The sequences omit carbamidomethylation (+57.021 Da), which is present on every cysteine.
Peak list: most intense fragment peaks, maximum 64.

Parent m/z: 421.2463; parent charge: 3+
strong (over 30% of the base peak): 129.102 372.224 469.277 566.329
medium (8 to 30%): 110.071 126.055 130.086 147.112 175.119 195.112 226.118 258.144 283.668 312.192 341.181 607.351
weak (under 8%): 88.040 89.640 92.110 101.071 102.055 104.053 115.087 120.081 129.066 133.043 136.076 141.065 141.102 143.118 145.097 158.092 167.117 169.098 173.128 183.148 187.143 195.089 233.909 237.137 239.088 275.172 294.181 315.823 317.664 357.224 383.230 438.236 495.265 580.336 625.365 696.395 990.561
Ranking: {"NAKPLTAPPPQK": "confident"}
Modified residues: none
Calculated monoisotopic mass: 1260.7190 Da
Precursor mass error: -1.5 ppm
Share of listed intensity explained: 70%
Bonds covered: 7 of 11
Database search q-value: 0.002
From protein: Adk (MEDL_29459, A0A8S3S612)
Location: 359-370
Observed mass: 1260.717 Da
Order not shown by the fragments: A2-T6
Assigned peaks:
y4: 469.277
y1-18: 129.102
y5: 566.329
y3: 372.224
int. PQ: 226.118
b6-18: 607.351
y1: 147.112
y5(2+): 283.668
y1-17: 130.086
int. PP: 195.112
y2-17: 258.144
int. PLT: 312.192
imm. Q: 101.071
a2: 158.092
b6: 625.365
int. PLT-18: 294.181
y2: 275.172
int. PP-28: 167.117
y11(3+): 383.230
int. AP: 169.098
int. AP-28: 141.102

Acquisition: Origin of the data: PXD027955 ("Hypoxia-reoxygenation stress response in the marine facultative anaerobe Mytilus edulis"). Sample organism: Mytilus edulis. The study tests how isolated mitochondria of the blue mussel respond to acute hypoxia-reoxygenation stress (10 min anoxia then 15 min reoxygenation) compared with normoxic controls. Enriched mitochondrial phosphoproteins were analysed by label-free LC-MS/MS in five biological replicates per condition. Conditions of this sample: material: digestive gland mitochondria; extract: phosphoprotein enrichment; treatment: normoxic control. Cleaved with trypsin. Spectra were acquired on Q Exactive.